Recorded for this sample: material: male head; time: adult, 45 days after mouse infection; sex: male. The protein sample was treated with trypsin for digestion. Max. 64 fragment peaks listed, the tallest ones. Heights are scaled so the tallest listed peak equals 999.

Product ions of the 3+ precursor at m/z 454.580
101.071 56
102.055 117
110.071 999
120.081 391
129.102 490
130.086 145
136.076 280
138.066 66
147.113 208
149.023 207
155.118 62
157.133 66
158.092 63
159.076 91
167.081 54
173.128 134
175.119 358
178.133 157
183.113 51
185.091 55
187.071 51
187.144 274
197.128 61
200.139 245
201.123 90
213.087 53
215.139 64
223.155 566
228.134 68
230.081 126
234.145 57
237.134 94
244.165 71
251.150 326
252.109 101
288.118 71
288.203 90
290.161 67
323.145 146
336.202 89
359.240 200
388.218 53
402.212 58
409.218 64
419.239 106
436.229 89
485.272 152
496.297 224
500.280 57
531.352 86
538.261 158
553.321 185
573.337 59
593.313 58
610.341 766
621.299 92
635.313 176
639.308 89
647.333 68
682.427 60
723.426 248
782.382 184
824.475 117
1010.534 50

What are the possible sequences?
{"HITGETLGGHAIR": "very strong, 99%"}

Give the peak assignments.
110.07 [imm. H], 610.34 [y_6], 223.16 [a_2], 175.12 [y_1], 251.15 [b_2], 187.14 [internal IT-28], 723.43 [y_7], 496.30 [y_4], 359.24 [y_3], 553.32 [y_5], 538.26 [b_5], 323.15 [internal GGHA], 824.48 [y_8], 102.06 [imm. E], 252.11 [internal GGH], 621.30 [b_6-18], 159.08 [internal TG], 288.20 [y_2], 639.31 [b_6], 288.12 [internal TGE], 228.13 [internal LGG], 215.14 [internal IT], 409.22 [b_4], 158.09 [y_1-17], 197.13 [internal IT-18], 593.31 [y_6-17], 187.07 [internal GE], 1010.53 [y_10]